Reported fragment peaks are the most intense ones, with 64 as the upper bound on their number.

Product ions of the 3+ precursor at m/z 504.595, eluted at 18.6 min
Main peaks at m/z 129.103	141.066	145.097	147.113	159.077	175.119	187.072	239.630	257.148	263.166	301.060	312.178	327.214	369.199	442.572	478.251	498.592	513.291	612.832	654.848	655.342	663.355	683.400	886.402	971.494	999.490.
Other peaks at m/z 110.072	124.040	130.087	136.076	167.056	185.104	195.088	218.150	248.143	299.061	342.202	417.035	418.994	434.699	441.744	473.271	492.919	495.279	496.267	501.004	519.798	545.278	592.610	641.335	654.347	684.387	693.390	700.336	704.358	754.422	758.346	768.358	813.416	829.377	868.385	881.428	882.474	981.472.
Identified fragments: none
Candidate: not identified

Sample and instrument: The sample originates from Homo sapiens. Label-free proteomics of skin biopsies comparing lesional and normally looking (uninvolved) skin of plaque psoriasis patients with skin of healthy volunteers. Each patient gave a paired lesional and uninvolved biopsy; volunteers gave one biopsy each (5 per group). Differentially expressed proteins were examined for metabolic changes and estrogen-responsive proteins. Experimental condition: material: healthy skin; clinical group: healthy volunteer. Enzyme used for proteolysis: trypsin. Instrument: Q Exactive; fragmentation: HCD.